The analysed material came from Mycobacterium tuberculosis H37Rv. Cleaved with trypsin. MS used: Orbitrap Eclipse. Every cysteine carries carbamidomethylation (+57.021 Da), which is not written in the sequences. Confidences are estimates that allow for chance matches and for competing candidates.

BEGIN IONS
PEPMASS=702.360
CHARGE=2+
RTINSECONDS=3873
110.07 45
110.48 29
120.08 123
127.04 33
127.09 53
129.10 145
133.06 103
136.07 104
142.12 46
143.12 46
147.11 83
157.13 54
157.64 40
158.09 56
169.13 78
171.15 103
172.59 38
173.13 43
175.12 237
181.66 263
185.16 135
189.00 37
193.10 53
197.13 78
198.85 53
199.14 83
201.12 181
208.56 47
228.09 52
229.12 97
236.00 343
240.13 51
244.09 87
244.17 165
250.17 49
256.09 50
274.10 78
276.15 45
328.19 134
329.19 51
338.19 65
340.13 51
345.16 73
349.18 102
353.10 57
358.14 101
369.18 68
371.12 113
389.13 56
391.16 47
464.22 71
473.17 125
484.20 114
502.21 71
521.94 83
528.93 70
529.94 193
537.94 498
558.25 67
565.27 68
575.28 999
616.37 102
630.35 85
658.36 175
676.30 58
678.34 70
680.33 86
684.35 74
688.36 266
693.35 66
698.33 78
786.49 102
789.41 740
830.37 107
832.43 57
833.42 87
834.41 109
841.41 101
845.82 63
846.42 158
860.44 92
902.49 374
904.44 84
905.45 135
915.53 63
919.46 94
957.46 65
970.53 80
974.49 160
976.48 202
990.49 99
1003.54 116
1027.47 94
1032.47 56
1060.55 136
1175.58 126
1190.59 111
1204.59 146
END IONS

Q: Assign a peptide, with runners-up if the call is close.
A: LDDGTLTIPESSR [90%]

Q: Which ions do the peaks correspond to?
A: 158.09 [y1-NH3] | 175.12 [y1] | 201.12 [a2] | 229.12 [b2] | 256.09 [int. DGT-H2O] | 274.10 [int. DGT] | 349.18 [y3] | 389.13 [int. DDGT] | 484.20 [b5-H2O] | 502.21 [b5] | 558.25 [y5-NH3] | 575.28 [y5] | 688.36 [y6] | 693.35 [prec-H2O++] | 698.33 [b7-H2O] | 789.41 [y7] | 902.49 [y8] | 1003.54 [y9] | 1060.55 [y10] | 1175.58 [y11]

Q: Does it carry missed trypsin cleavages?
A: Count: 0.

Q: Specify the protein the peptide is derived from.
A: Methyltransferase type 11 domain-containing protein (Rv1515c, P71794), residues 33 to 45.

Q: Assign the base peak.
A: m/z: 575.28 | Ion: y5 | Description: the last 5 residues (PESSR), charge 1+